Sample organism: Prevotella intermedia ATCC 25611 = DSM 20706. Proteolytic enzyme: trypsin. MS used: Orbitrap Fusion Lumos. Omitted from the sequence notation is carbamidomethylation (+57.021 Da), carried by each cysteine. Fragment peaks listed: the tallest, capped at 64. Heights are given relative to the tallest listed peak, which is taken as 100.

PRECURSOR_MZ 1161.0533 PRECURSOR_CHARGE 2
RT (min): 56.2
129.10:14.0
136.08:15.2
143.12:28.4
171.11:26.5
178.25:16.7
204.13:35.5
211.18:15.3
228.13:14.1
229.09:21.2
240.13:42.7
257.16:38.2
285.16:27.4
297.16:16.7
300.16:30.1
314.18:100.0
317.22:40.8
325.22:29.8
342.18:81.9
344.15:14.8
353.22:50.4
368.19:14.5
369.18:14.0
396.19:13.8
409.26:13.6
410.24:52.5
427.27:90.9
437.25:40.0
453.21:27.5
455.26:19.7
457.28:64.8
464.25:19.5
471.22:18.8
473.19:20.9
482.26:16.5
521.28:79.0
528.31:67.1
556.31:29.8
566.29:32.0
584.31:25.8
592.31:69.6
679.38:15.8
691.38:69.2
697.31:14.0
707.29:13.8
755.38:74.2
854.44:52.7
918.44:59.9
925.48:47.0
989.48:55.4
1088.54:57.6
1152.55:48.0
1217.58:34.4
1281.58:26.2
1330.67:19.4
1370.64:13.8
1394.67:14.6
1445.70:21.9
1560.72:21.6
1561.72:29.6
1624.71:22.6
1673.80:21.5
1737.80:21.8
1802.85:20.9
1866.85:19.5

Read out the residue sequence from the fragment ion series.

The 2+ precursor ion, m/z 1161.0533, has neutral mass 2320.092 Da.

y series, read from the C-terminus, beginning at water plus a proton (19.018):
y2 204.13: +185.11 = a gap that may be G + K (this step gives no order)
y3 317.22: +113.09 = L/I
y4 464.25: +147.03 = M(+15.99)
y5 521.28: +57.03 = G
y6 592.31: +71.03 = A
y7 755.38: +163.07 = Y
y8 918.44: +163.06 = Y
y9 989.48: +71.04 = A
y10 1152.55: +163.07 = Y
y11 1281.58: +129.03 = E
y12 1394.67: +113.09 = L/I
y14 1624.71: +230.04 = possibly D + D
y15 1737.80: +113.09 = L/I
y16 1866.85: +129.05 = E
How far from the last y ion to MH+? 454.25 = a gap that this step does not resolve

b ions read from the N-terminal end; the starting point is a proton (1.007):
b(n) 285.16: +284.15 = a gap that may be Q + R (this step gives no order)
b(n) 342.18: +57.02 = G
b(n) 455.26: +113.08 = L/I
b(n) 584.31: +129.05 = E

What the steps support is (284.15 Da)GLEL(230.04 Da)LEYAYYAGM[Oxidation]L(185.11 Da); they leave the rest open. L stands for leucine or isoleucine, which have the same mass.

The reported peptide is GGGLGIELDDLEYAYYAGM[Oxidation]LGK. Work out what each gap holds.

Gap 284.15 -> GGGL (284.148)
Gap 230.04 -> DD (230.054)
Gap 185.11 -> GK (185.116)
Calculated mass 2320.093 Da; observed 2320.092 Da.

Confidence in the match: 0.99
Peak identities:
* 314.18 = a5
* 427.27 = a6
* 342.18 = b5
* 521.28 = y5
* 755.38 = y7
* 592.31 = y6
* 691.38 = y7-CH4SO
* 528.31 = y6-CH4SO
* 457.28 = y5-CH4SO
* 918.44 = y8
* 1088.54 = y10-CH4SO
* 989.48 = y9
* 854.44 = y8-CH4SO
* 1152.55 = y10
* 925.48 = y9-CH4SO
* 317.22 = y3
* 437.25 = b6-H2O
* 257.16 = a4
* 204.13 = y2
* 1217.58 = y11-CH4SO
* 566.29 = b7-H2O
* 300.16 = int GIE
* 556.31 = a7
* 1561.72 = y14-CH4SO M+1
* 285.16 = b4
* 1281.58 = y11
* 584.31 = b7
* 1624.71 = y14
* 1445.70 = y13-CH4SO
* 1737.80 = y15
* 1560.72 = y14-CH4SO
* 1673.80 = y15-CH4SO
* 1802.85 = y16-CH4SO
* 473.19 = int ELDD
* 455.26 = b6
* 1866.85 = y16
* 464.25 = y4
* 1330.67 = y12-CH4SO
* 679.38 = b8-H2O
* 136.08 = imm Y
* 344.15 = int LDD
* 1394.67 = y12
* 228.13 = int GGL
* 129.10 = y1-H2O